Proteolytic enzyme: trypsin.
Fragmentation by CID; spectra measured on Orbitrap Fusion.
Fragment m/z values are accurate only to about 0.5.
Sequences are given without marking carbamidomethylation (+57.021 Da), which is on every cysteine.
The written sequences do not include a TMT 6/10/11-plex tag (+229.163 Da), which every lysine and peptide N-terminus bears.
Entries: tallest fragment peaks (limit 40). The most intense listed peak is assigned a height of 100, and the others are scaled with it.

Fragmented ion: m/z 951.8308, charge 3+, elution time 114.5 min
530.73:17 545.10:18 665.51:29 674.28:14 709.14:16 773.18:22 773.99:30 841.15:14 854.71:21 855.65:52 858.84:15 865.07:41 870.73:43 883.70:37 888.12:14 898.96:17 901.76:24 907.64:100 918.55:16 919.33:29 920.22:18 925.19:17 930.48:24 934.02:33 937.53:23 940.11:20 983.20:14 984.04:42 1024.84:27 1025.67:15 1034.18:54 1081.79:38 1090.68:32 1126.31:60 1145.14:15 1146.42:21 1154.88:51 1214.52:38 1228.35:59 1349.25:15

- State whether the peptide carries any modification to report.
  Modifications to report: none.

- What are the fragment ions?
  b20^3 907.64, b16^2 1126.31, b18^2 1228.35, b14^2 1034.18, b17^2 1154.88, b13^2 984.04, b19^3 865.07, b15-H2O^2 1081.79, b11^2 or y16^2 883.70, b15^2 1090.68, b7^2 665.51, b12^2 919.33, y17^2 940.11, y10^2 or b5^2 545.10, b8^2 709.14, y6 674.28

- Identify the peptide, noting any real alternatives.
  YQKPIIQSEYGAETIAGFHQD
Match confidence: near certain, 99%

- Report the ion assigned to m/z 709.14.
  m/z 709.14 is b8^2: the first 8 residues (YQKPIIQS), charge 2+.

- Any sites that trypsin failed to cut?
  Zero.